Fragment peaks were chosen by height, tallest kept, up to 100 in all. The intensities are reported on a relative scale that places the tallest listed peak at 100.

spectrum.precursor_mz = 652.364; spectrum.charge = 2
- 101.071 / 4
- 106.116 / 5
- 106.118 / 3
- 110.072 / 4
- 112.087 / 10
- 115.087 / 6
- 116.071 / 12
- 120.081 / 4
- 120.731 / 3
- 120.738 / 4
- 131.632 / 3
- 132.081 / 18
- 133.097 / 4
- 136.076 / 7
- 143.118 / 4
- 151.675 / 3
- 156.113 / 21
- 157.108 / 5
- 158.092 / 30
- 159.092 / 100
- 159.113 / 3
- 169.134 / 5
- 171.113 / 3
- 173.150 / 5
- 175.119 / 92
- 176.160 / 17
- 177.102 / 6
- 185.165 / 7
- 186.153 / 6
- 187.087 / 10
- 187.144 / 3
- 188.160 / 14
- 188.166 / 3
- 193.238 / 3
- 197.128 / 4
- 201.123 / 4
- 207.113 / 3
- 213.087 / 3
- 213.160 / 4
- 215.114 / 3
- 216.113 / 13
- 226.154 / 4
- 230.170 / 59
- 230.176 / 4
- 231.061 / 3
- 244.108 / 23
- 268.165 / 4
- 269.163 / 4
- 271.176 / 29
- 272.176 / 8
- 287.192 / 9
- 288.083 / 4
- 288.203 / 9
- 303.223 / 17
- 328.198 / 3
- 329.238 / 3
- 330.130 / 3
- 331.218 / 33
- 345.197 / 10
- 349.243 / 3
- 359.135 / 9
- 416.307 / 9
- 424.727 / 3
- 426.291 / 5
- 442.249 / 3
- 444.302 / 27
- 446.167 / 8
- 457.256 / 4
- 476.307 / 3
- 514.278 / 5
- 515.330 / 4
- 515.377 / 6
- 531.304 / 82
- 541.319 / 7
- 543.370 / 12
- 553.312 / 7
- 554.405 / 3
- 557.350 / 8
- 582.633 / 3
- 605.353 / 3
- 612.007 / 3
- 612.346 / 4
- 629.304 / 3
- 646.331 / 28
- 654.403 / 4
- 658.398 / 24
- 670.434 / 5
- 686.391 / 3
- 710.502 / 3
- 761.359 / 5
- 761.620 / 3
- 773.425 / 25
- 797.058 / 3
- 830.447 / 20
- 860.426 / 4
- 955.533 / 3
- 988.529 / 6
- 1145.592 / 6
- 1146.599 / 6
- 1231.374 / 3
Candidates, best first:
* (tmt)-TLVDDGWLR: 99%
Modifications: a TMT 6/10/11-plex tag on the N-terminus
Molecular formula: C56[13C]4H95N14[15N]O17
Backbone bonds with an ion: 8 of 8
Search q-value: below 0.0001
Neutral mass: 1302.713 Da
Residues the ladder does not order: none
Ions assigned:
mz,ion
175.119,y(1)
288.203,y(2)
531.304,y(4)
646.331,y(5)
761.359,y(6)
860.426,y(7)
331.218,b(1)
444.302,b(2)
543.370,b(3)
658.398,b(4)
773.425,b(5)
830.447,b(6)
157.108,y(1)-H2O
158.092,y(1)-NH3
271.176,y(2)-NH3
457.256,y(3)-NH3
514.278,y(4)-NH3
629.304,y(5)-NH3
426.291,b(2)-H2O
303.223,a(1)
416.307,a(2)
515.377,a(3)
185.165,int LV-CO
213.160,int LV
216.113,int GW-CO
231.061,int DD
244.108,int GW
288.083,int DDG
330.130,int VDD
359.135,int DGW
112.087,immonium R-NH3
159.092,immonium W
230.170,tag ion

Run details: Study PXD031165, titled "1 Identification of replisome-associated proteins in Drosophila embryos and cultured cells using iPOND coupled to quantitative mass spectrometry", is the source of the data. The biological material was derived from Drosophila melanogaster. Experimental condition: material: whole embryos; time: 3-5 h after egg laying (post-MZT); extract: iPOND streptavidin pull-down of EdU-labelled nascent chromatin; multiplexed conditions: EdU pulse and thymidine chase replicates. The digesting enzyme was trypsin. The experiment used HCD for fragmentation.